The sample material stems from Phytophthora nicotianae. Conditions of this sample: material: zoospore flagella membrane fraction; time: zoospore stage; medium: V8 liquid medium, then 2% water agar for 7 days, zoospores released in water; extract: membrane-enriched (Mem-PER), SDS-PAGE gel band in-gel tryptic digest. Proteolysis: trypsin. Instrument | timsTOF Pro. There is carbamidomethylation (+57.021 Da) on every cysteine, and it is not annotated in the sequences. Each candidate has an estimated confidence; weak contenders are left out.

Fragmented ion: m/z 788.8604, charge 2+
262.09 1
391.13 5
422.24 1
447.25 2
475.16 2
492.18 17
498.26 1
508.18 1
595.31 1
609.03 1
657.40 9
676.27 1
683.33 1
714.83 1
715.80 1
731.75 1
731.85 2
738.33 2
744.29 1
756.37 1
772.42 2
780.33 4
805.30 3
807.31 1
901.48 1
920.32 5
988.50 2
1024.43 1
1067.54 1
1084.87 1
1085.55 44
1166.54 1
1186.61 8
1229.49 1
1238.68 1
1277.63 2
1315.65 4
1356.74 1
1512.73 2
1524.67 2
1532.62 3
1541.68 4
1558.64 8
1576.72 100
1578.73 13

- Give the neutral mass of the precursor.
  The expression (m/z − 1.00728) × 2 evaluates to 1575.706 Da.

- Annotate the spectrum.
    262.09 b2
  391.13 b3
  447.25 y4
  475.16 b4-NH3
  492.18 b4
  657.40 y6
  676.27 b6
  731.85 y13++
  772.42 y7
  805.30 b7
  901.48 y8
  920.32 b8
  988.50 y9
  1067.54 y10-H2O
  1085.55 y10
  1186.61 y11
  1315.65 y12
  1576.72 precursor

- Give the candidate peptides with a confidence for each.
  - NM[Oxidation]ETPSEDPLVNSK, probability 0.99

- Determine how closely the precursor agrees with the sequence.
  m/z calculated: 788.8616. Resulting error: -1.5 ppm.